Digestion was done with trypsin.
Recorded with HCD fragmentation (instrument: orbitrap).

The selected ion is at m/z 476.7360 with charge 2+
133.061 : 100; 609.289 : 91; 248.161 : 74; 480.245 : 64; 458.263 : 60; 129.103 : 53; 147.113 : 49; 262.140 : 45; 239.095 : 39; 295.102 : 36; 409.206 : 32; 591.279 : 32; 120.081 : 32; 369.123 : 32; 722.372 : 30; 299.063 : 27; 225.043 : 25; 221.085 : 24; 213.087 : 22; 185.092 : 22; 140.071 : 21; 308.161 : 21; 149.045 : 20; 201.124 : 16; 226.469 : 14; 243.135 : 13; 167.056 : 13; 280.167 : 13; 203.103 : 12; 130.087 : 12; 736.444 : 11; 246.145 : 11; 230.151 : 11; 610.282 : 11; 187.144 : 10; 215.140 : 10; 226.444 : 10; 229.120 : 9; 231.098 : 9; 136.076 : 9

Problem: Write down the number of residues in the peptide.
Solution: Residue count: 8.

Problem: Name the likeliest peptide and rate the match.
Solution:
1. ETIEAFDK 0.99

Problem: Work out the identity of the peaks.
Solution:
imm F 120.081
y1-H2O 129.103
y1-NH3 130.087
y1 147.113
a2 203.103
b2-H2O 213.087
b2 231.098
y2 262.140
y3 409.206
y4 480.245
y5-H2O 591.279
y5 609.289
y6 722.372

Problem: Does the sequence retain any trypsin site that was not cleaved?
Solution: Missed sites: 0.

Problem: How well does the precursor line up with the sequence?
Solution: Computed m/z 476.7347, giving +2.6 ppm error.

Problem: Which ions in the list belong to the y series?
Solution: y1, y2, y3, y4, y5 and y6.

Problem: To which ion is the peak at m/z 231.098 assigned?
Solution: The ion at m/z 231.098 is b2, corresponding to the first 2 residues (ET), charge 1+.